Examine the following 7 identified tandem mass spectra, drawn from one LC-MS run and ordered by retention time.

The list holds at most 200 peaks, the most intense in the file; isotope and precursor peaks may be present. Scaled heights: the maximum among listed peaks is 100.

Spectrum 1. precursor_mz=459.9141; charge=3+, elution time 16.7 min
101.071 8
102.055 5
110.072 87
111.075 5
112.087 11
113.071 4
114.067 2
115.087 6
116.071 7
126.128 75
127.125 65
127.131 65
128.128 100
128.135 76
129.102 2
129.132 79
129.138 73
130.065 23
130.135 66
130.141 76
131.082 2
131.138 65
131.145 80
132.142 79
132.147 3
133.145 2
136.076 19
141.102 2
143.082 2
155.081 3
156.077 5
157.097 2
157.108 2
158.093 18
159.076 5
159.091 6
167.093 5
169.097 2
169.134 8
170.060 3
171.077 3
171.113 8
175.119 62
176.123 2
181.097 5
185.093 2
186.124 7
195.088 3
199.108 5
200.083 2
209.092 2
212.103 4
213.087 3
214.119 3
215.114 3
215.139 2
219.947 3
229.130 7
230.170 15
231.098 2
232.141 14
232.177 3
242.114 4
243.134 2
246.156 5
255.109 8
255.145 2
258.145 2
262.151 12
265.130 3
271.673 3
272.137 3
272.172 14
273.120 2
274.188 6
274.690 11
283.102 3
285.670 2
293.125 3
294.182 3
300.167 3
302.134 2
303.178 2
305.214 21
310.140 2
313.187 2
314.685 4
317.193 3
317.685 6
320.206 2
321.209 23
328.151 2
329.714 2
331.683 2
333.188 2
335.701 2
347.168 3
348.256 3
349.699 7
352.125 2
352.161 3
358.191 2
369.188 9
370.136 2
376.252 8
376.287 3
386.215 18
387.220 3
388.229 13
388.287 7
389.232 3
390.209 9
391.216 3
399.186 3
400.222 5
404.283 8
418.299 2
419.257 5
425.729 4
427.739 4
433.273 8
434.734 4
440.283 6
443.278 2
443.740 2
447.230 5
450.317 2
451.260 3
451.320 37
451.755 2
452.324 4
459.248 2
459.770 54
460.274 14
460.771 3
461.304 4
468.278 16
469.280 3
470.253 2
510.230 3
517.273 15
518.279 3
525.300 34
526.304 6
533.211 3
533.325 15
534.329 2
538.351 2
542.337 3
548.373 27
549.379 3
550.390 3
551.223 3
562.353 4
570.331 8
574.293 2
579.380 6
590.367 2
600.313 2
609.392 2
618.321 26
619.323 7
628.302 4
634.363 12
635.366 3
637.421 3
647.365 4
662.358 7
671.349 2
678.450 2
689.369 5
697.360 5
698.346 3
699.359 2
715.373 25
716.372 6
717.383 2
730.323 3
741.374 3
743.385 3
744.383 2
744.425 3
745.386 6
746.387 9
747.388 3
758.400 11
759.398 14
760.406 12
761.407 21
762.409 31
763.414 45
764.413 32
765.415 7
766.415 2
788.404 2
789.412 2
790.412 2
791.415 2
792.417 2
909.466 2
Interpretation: [TMTpro]-YGHPTEAAAR selected as M+1
Est. probability: 99%
Other contenders: n/a
Interpreted peaks: 102.055 [immonium E] | 110.072 [immonium H] | 111.075 [immonium H iso1] | 112.087 [immonium R-NH3] | 126.128 [reporter] | 127.125 [reporter] | 127.131 [reporter] | 128.128 [reporter] | 128.135 [reporter] | 129.132 [reporter] | 129.138 [reporter] | 130.135 [reporter] | 130.141 [reporter] | 131.138 [reporter] | 131.145 [reporter] | 132.142 [reporter] | 132.147 [reporter] | 133.145 [reporter] | 136.076 [immonium Y] | 157.108 [y1-H2O] | 158.093 [y1-NH3] | 175.119 [y1] | 176.123 [y1 iso1] | 214.119 [internal-AAA] | 229.130 [y2-NH3] | 246.156 [y2] | 300.167 [y3-NH3] | 302.134 [internal-TEA] | 305.214 [cleaved tag] | 310.140 [internal-PTE-H2O] | 317.193 [y3] | 328.151 [internal-PTE] | 331.683 [b3²⁺] | 358.191 [y7²⁺] | 388.229 [y4] | 389.232 [y4 iso1] | 399.186 [internal-PTEA] | 440.283 [a1] | 468.278 [b1] | 469.280 [b1 iso1] | 517.273 [y5] | 518.279 [y5 iso1] | 525.300 [b2] | 526.304 [b2 iso1] | 600.313 [y6-H2O] | 618.321 [y6] | 619.323 [y6 iso1] | 634.363 [a3] | 635.366 [a3 iso1] | 662.358 [b3] | 697.360 [y7-H2O] | 698.346 [y7-NH3] | 715.373 [y7] | 716.372 [y7 iso1]

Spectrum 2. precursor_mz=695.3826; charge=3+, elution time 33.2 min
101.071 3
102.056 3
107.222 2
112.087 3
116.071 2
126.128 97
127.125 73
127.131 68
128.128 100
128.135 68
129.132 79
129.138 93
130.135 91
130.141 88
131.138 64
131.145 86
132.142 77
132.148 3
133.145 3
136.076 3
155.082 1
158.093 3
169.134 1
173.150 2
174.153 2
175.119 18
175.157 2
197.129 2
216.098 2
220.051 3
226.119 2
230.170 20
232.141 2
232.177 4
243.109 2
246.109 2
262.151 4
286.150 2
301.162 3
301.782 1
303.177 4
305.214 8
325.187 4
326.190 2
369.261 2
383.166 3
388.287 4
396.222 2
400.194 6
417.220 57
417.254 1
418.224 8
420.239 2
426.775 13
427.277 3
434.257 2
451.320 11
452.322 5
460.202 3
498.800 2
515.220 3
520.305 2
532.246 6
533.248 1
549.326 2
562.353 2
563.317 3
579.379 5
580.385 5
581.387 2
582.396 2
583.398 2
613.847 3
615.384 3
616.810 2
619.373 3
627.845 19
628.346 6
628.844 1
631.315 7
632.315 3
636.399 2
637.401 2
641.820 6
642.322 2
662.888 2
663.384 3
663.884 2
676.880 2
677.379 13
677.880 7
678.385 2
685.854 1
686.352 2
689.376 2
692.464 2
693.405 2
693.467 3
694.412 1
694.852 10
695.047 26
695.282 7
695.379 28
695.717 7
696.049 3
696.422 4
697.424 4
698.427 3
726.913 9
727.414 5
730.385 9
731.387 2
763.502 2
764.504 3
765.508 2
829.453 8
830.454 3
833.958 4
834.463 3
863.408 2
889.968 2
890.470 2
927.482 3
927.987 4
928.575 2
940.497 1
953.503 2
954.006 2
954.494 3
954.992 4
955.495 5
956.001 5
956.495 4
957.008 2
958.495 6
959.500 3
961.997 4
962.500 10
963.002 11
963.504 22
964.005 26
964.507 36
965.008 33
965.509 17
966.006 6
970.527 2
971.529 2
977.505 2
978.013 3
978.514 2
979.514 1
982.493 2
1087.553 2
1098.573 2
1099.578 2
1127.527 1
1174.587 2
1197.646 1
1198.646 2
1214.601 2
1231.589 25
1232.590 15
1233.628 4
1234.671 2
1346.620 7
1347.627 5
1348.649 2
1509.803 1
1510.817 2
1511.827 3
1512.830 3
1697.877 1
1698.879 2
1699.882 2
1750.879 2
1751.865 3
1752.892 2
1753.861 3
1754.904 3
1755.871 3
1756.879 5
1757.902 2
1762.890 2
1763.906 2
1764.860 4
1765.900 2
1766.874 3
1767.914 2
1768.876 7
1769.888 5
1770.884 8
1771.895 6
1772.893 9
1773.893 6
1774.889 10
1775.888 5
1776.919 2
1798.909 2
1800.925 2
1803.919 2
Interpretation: [TMTpro]-K[TMTpro]DGSEEVVVDNQR selected as M+1
Est. probability: 99%
Other contenders: n/a
Interpreted peaks: 101.071 [immonium Q] | 102.056 [immonium E] | 112.087 [immonium R-NH3] | 126.128 [reporter] | 127.125 [reporter] | 127.131 [reporter] | 128.128 [reporter] | 128.135 [reporter] | 129.132 [reporter] | 129.138 [reporter] | 130.135 [reporter] | 130.141 [reporter] | 131.138 [reporter] | 131.145 [reporter] | 132.142 [reporter] | 132.148 [reporter] | 133.145 [reporter] | 158.093 [y1-NH3] | 175.119 [y1] | 243.109 [internal-NQ] | 286.150 [y2-NH3] | 303.177 [y2] | 305.214 [cleaved tag] | 369.261 [b1²⁺] | 400.194 [y3-NH3] | 417.220 [y3] | 418.224 [y3 iso1] | 426.775 [b2²⁺] | 427.277 [b2²⁺ iso1] | 498.800 [b4²⁺] | 515.220 [y4-NH3] | 532.246 [y4] | 533.248 [y4 iso1] | 563.317 [b5²⁺] | 627.845 [b6²⁺] | 628.346 [b6²⁺ iso1] | 628.844 [b6²⁺ iso2] | 631.315 [y5] | 632.315 [y5 iso1] | 677.379 [b7²⁺] | 677.880 [b7²⁺ iso1] | 678.385 [b7²⁺ iso2] | 689.376 [p-NH3³⁺] | 695.047 [p³⁺] | 695.379 [p³⁺ iso1] | 695.717 [p³⁺ iso2] | 696.049 [p³⁺ iso3] | 726.913 [b8²⁺] | 727.414 [b8²⁺ iso1] | 730.385 [y6] | 731.387 [y6 iso1] | 829.453 [y7] | 830.454 [y7 iso1] | 833.958 [b10²⁺] | 834.463 [b10²⁺ iso1] | 958.495 [y8] | 959.500 [y8 iso1] | 1231.589 [y11] | 1232.590 [y11 iso1] | 1346.620 [y12] | 1347.627 [y12 iso1]

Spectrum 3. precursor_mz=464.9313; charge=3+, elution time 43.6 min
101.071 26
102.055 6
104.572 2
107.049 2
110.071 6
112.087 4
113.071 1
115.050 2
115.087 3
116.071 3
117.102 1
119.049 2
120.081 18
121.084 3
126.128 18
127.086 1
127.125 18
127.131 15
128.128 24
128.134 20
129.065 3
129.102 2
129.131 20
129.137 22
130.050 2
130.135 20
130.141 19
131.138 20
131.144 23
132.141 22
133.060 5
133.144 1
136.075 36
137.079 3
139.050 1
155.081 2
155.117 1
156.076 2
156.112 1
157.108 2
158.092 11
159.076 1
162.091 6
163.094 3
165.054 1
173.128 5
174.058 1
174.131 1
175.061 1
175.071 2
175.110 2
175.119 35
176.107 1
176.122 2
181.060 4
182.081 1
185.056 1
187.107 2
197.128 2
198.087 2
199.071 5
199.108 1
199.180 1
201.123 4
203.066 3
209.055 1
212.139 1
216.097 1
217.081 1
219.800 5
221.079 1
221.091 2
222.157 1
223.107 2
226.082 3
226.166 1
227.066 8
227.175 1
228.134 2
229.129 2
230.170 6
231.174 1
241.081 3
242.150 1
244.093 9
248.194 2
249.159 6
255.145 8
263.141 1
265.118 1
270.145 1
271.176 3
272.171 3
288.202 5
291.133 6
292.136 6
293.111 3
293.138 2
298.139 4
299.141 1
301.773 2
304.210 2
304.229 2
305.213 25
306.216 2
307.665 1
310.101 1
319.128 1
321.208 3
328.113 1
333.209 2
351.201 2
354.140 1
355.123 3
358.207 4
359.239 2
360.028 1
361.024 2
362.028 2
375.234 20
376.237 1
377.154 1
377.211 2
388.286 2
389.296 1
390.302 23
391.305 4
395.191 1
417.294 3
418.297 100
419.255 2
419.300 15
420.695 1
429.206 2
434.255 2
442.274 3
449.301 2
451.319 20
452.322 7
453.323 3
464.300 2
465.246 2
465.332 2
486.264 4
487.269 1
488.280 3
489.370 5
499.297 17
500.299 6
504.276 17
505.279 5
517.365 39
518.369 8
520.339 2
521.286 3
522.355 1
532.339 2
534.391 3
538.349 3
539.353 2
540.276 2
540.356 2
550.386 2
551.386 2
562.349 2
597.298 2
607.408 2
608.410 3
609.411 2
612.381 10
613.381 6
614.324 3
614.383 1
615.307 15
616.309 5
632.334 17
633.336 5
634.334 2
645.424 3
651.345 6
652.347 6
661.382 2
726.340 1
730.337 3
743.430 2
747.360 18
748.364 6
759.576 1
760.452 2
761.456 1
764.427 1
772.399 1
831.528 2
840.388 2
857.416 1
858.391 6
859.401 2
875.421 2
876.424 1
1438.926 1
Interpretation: [TMTpro]-LVQDQESLR selected as M+1
Est. probability: 99%
Other contenders: n/a
Interpreted peaks: 101.071 [immonium Q] | 102.055 [immonium E] | 112.087 [immonium R-NH3] | 126.128 [reporter] | 127.125 [reporter] | 127.131 [reporter] | 128.128 [reporter] | 128.134 [reporter] | 129.131 [reporter] | 129.137 [reporter] | 130.135 [reporter] | 130.141 [reporter] | 131.138 [reporter] | 131.144 [reporter] | 132.141 [reporter] | 133.144 [reporter] | 157.108 [y1-H2O] | 158.092 [y1-NH3] | 173.128 [internal-SL-CO] | 174.131 [internal-SL-CO iso1] | 175.119 [y1] | 176.122 [y1 iso1] | 199.071 [internal-ES-H2O] | 201.123 [internal-SL] | 216.097 [internal-QD-CO] | 217.081 [internal-ES] | 228.134 [internal-VQ] | 244.093 [internal-QD] | 271.176 [y2-NH3] | 288.202 [y2] | 305.213 [cleaved tag] | 306.216 [cleaved tag iso1] | 307.665 [y5-H2O²⁺] | 358.207 [y3-NH3] | 375.234 [y3] | 376.237 [y3 iso1] | 390.302 [a1] | 391.305 [a1 iso1] | 418.297 [b1] | 419.300 [b1 iso1] | 429.206 [y7-H2O²⁺] | 486.264 [y4-H2O] | 487.269 [y4-H2O iso1] | 489.370 [a2] | 504.276 [y4] | 505.279 [y4 iso1] | 517.365 [b2] | 518.369 [b2 iso1] | 614.324 [y5-H2O] | 615.307 [y5-NH3] | 616.309 [y5-NH3 iso1] | 632.334 [y5] | 633.336 [y5 iso1] | 634.334 [y5 iso2] | 645.424 [b3] | 730.337 [y6-NH3] | 743.430 [b4-NH3] | 747.360 [y6] | 748.364 [y6 iso1] | 760.452 [b4] | 761.456 [b4 iso1] | 857.416 [y7-H2O] | 858.391 [y7-NH3] | 859.401 [y7-NH3 iso1] | 875.421 [y7] | 876.424 [y7 iso1]

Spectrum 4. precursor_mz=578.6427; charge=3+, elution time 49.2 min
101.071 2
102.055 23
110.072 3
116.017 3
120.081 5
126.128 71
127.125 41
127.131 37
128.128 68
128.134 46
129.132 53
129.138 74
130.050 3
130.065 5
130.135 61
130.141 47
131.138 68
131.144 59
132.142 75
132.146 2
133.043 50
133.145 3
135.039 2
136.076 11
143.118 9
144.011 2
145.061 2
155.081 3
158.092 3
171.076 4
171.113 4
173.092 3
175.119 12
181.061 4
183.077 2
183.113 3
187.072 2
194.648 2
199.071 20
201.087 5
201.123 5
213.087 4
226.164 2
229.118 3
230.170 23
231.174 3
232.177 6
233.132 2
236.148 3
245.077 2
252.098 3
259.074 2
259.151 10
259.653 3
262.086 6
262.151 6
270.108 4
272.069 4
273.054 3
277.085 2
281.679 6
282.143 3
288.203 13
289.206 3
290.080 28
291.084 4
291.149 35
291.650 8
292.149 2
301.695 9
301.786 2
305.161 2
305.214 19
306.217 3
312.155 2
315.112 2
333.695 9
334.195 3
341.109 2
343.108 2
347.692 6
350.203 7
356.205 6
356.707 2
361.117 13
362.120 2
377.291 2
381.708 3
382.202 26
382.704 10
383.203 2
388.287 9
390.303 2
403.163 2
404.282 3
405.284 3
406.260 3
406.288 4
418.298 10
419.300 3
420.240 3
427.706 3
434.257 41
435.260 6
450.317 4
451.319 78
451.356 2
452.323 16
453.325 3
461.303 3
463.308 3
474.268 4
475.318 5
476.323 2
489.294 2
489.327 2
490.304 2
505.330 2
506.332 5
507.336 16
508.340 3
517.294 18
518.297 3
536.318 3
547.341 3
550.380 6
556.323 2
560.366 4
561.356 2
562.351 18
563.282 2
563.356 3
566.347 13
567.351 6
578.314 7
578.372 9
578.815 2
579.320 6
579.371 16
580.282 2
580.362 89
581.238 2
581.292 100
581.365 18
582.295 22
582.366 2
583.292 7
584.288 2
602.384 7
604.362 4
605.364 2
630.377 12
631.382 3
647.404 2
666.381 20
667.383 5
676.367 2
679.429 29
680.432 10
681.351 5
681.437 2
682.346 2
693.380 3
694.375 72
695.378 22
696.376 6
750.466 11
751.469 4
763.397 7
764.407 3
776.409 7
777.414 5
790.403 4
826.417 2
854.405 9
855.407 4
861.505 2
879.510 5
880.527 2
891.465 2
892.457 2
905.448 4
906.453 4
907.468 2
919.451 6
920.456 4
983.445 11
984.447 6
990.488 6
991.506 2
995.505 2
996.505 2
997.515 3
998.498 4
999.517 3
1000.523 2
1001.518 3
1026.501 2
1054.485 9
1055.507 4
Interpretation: [TMTpro]-EM[Oxidation]IC[Carbamidomethyl]EAVEK[TMTpro] selected as M+1
Est. probability: 99%
Other contenders: n/a
Interpreted peaks: 102.055 [immonium E] | 126.128 [reporter] | 127.125 [reporter] | 127.131 [reporter] | 128.128 [reporter] | 128.134 [reporter] | 129.132 [reporter] | 129.138 [reporter] | 130.135 [reporter] | 130.141 [reporter] | 131.138 [reporter] | 131.144 [reporter] | 132.142 [reporter] | 132.146 [reporter] | 133.043 [immonium C(cam)] | 133.145 [reporter] | 143.118 [internal-AV-CO] | 171.113 [internal-AV] | 173.092 [internal-EA-CO] | 183.077 [internal-EA-H2O] | 201.087 [internal-EA] | 201.123 [internal-VE-CO] | 226.164 [y1²⁺] | 229.118 [internal-VE] | 262.086 [internal-C[Carbamidomethyl]E-CO] | 272.069 [internal-C[Carbamidomethyl]E-H2O] | 281.679 [y2-H2O²⁺] | 290.080 [internal-C[Carbamidomethyl]E] | 291.084 [internal-C[Carbamidomethyl]E iso1] | 305.214 [cleaved tag] | 306.217 [cleaved tag iso1] | 343.108 [internal-C[Carbamidomethyl]EA-H2O] | 361.117 [internal-C[Carbamidomethyl]EA] | 362.120 [internal-C[Carbamidomethyl]EA iso1] | 403.163 [internal-IC[Carbamidomethyl]E] | 406.260 [a1] | 434.257 [b1] | 435.260 [b1 iso1] | 451.319 [y1] | 452.323 [y1 iso1] | 453.325 [y1 iso2] | 517.294 [b2-CH4SO] | 518.297 [b2-CH4SO iso1] | 562.351 [y2-H2O] | 563.282 [b2-H2O] | 563.356 [y2-H2O iso1] | 580.362 [y2] | 581.292 [b2] | 581.365 [y2 iso1] | 582.295 [b2 iso1] | 582.366 [y2 iso2] | 630.377 [b3-CH4SO] | 631.382 [b3-CH4SO iso1] | 666.381 [a3] | 667.383 [a3 iso1] | 676.367 [b3-H2O] | 679.429 [y3] | 680.432 [y3 iso1] | 681.437 [y3 iso2] | 694.375 [b3] | 695.378 [b3 iso1] | 696.376 [b3 iso2] | 750.466 [y4] | 751.469 [y4 iso1] | 790.403 [b4-CH4SO] | 826.417 [a4] | 854.405 [b4] | 855.407 [b4 iso1] | 861.505 [y5-H2O] | 879.510 [y5] | 919.451 [b5-CH4SO] | 920.456 [b5-CH4SO iso1] | 983.445 [b5] | 984.447 [b5 iso1] | 990.488 [b6-CH4SO] | 1054.485 [b6]

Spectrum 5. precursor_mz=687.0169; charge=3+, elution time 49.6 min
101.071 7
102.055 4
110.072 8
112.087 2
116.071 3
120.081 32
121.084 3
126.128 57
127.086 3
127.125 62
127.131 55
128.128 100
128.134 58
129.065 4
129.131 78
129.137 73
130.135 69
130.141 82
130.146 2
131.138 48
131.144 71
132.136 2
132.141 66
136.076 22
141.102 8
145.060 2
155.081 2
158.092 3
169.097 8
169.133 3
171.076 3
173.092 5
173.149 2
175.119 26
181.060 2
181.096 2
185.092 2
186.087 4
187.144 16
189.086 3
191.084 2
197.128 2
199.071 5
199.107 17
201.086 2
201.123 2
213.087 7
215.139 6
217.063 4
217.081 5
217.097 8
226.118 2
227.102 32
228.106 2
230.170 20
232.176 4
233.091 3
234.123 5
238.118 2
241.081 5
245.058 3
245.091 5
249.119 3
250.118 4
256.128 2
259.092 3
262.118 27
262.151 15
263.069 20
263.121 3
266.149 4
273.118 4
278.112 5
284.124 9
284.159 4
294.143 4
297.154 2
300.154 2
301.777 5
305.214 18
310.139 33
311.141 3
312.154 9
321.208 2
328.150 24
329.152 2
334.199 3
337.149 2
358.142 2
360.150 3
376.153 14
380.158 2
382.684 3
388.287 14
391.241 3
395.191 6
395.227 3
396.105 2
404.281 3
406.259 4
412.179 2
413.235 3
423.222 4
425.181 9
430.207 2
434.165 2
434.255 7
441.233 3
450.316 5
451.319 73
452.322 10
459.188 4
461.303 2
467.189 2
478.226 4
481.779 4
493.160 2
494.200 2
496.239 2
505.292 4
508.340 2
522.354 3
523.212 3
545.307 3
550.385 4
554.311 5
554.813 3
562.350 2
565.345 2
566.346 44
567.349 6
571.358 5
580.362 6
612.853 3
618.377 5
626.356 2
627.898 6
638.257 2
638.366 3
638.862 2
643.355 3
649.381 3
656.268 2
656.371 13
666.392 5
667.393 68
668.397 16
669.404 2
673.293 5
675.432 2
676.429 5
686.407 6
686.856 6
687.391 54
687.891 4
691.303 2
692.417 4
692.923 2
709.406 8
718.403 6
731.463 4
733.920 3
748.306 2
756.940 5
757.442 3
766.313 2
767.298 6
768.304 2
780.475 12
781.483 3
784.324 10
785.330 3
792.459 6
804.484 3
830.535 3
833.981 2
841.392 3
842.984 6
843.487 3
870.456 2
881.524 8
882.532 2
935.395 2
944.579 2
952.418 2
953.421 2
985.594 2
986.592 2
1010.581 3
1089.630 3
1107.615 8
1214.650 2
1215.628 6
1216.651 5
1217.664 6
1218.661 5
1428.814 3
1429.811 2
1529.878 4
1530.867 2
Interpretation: FNYSSGQPAPETITDK[TMTpro]
Est. probability: 99%
Other contenders: n/a
Interpreted peaks: 101.071 [immonium Q] | 102.055 [immonium E] | 120.081 [immonium F] | 121.084 [immonium F iso1] | 126.128 [reporter] | 127.125 [reporter] | 127.131 [reporter] | 128.128 [reporter] | 128.134 [reporter] | 129.131 [reporter] | 129.137 [reporter] | 130.135 [reporter] | 130.141 [reporter] | 130.146 [reporter] | 131.138 [reporter] | 131.144 [reporter] | 132.136 [reporter] | 132.141 [reporter] | 136.076 [immonium Y] | 234.123 [a2] | 245.091 [b2-NH3] | 262.118 [b2] | 263.121 [b2 iso1] | 266.149 [internal-PAP] | 273.118 [internal-SGQ] | 297.154 [internal-QPA] | 305.214 [cleaved tag] | 310.139 [internal-PET-H2O] | 311.141 [internal-PET-H2O iso1] | 328.150 [internal-PET] | 329.152 [internal-PET iso1] | 334.199 [y3²⁺] | 360.150 [internal-SSGQ] | 395.191 [internal-PAPE] | 425.181 [b3] | 441.233 [internal-PETI] | 451.319 [y1] | 452.322 [y1 iso1] | 494.200 [b4-H2O] | 496.239 [internal-PAPET] | 545.307 [y7-H2O²⁺] | 554.311 [y7²⁺] | 554.813 [y7²⁺ iso1] | 566.346 [y2] | 567.349 [y2 iso1] | 638.257 [b6-H2O] | 649.381 [y3-H2O] | 656.268 [b6] | 667.393 [y3] | 668.397 [y3 iso1] | 669.404 [y3 iso2] | 766.313 [b7-H2O] | 767.298 [b7-NH3] | 768.304 [b7-NH3 iso1] | 780.475 [y4] | 781.483 [y4 iso1] | 784.324 [b7] | 785.330 [b7 iso1] | 881.524 [y5] | 882.532 [y5 iso1] | 935.395 [b9-NH3] | 952.418 [b9] | 953.421 [b9 iso1] | 1107.615 [y7]

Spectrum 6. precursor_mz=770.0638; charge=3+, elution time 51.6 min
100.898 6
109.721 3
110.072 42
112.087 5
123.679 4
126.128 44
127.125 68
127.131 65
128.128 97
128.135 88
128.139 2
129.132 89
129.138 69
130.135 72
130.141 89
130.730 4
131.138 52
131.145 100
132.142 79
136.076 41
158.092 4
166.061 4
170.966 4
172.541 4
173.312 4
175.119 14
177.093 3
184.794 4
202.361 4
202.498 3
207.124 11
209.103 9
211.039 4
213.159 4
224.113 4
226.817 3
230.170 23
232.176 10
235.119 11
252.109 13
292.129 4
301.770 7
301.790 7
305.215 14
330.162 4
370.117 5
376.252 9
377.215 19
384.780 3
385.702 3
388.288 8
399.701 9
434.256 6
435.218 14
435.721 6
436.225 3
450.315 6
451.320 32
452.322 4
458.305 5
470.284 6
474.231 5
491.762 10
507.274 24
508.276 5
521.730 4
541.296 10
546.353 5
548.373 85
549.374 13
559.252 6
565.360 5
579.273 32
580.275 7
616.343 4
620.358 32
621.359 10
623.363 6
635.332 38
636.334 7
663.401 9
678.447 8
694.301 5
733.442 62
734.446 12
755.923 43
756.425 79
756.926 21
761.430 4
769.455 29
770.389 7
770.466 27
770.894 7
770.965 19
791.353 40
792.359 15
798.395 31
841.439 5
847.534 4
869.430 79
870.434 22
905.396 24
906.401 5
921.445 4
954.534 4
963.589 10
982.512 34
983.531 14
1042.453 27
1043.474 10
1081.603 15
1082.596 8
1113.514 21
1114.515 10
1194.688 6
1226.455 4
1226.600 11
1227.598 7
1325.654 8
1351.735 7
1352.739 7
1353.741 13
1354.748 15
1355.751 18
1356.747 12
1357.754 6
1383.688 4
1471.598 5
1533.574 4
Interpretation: [TMTpro]-ASGDYAIVIAHNPDSDTTR selected as M+1
Est. probability: 90%
Other contenders: n/a
Interpreted peaks: 110.072 [immonium H] | 112.087 [immonium R-NH3] | 126.128 [reporter] | 127.125 [reporter] | 127.131 [reporter] | 128.128 [reporter] | 128.135 [reporter] | 128.139 [reporter] | 129.132 [reporter] | 129.138 [reporter] | 130.135 [reporter] | 130.141 [reporter] | 131.138 [reporter] | 131.145 [reporter] | 132.142 [reporter] | 136.076 [immonium Y] | 158.092 [y1-NH3] | 175.119 [y1] | 305.215 [cleaved tag] | 376.252 [b1] | 377.215 [y3] | 474.231 [y4-H2O] | 521.730 [y9²⁺] | 579.273 [y5] | 580.275 [y5 iso1] | 635.332 [b4] | 636.334 [b4 iso1] | 694.301 [y6] | 791.353 [y7] | 792.359 [y7 iso1] | 798.395 [b5] | 841.439 [a6] | 869.430 [b6] | 870.434 [b6 iso1] | 905.396 [y8] | 906.401 [y8 iso1] | 982.512 [b7] | 1042.453 [y9] | 1325.654 [y12]

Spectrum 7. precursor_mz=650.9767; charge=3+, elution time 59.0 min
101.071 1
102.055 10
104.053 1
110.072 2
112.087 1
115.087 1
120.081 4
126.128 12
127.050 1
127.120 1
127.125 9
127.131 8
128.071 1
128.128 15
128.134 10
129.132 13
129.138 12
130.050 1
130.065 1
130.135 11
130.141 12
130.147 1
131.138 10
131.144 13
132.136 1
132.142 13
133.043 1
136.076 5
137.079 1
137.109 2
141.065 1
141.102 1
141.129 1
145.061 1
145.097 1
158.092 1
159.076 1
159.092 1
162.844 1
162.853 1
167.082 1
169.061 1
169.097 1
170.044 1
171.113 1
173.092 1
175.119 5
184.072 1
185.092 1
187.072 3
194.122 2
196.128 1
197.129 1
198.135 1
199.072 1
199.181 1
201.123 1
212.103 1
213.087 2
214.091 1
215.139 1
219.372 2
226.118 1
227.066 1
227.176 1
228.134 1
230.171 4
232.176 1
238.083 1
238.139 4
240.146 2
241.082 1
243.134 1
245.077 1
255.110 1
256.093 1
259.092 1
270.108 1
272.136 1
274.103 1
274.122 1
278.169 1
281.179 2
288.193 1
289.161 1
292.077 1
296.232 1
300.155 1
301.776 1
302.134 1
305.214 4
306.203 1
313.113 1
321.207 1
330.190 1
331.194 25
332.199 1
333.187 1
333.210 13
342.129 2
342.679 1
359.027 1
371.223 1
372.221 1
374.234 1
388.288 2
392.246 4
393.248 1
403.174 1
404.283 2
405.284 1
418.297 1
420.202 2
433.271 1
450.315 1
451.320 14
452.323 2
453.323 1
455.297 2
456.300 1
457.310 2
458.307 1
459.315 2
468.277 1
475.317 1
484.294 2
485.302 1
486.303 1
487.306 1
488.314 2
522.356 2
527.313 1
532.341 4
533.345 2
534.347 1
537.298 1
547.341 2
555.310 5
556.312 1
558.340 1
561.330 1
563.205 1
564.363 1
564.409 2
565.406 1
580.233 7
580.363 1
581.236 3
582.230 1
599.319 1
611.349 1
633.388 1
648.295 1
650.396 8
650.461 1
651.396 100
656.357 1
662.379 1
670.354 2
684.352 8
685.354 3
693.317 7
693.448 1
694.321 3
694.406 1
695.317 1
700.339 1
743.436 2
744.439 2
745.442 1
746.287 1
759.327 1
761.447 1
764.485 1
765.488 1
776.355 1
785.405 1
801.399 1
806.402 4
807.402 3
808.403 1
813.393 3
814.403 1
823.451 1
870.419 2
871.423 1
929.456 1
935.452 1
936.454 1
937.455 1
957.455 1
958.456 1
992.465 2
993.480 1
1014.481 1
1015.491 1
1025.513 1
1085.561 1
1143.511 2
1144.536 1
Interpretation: [TMTpro]-SYEEGSGELLC[Carbamidomethyl]MNR selected as M+2
Est. probability: 99%
Other contenders: n/a
Interpreted peaks: 102.055 [immonium E] | 104.053 [immonium M] | 112.087 [immonium R-NH3] | 126.128 [reporter] | 127.120 [reporter] | 127.125 [reporter] | 127.131 [reporter] | 128.128 [reporter] | 128.134 [reporter] | 129.132 [reporter] | 129.138 [reporter] | 130.135 [reporter] | 130.141 [reporter] | 130.147 [reporter] | 131.138 [reporter] | 131.144 [reporter] | 132.136 [reporter] | 132.142 [reporter] | 133.043 [immonium C(cam)] | 136.076 [immonium Y] | 137.079 [immonium Y iso1] | 158.092 [y1-NH3] | 175.119 [y1] | 256.093 [internal-EGS-H2O] | 272.136 [y2-NH3] | 274.103 [internal-EGS] | 289.161 [y2] | 300.155 [internal-GEL] | 305.214 [cleaved tag] | 392.246 [b1] | 393.248 [b1 iso1] | 403.174 [y3-NH3] | 420.202 [y3] | 527.313 [a2] | 537.298 [b2-H2O] | 555.310 [b2] | 556.312 [b2 iso1] | 563.205 [y4-NH3] | 580.233 [y4] | 581.236 [y4 iso1] | 656.357 [a3] | 684.352 [b3] | 685.354 [b3 iso1] | 693.317 [y5] | 694.321 [y5 iso1] | 785.405 [a4] | 806.402 [y6] | 807.402 [y6 iso1] | 808.403 [y6 iso2] | 813.393 [b4] | 814.403 [b4 iso1] | 870.419 [b5] | 871.423 [b5 iso1] | 929.456 [a6] | 935.452 [y7] | 936.454 [y7 iso1] | 937.455 [y7 iso2] | 957.455 [b6] | 958.456 [b6 iso1] | 992.465 [y8] | 1143.511 [b8]

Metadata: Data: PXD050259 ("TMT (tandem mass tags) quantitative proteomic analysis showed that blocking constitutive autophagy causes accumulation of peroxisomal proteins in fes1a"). The biological source of the sample is Arabidopsis thaliana. Sample conditions: material: seedlings; medium: MS solid medium. The proteins had been digested by trypsin. Spectra were acquired by HCD fragmentation; the instrument was Q Exactive HF.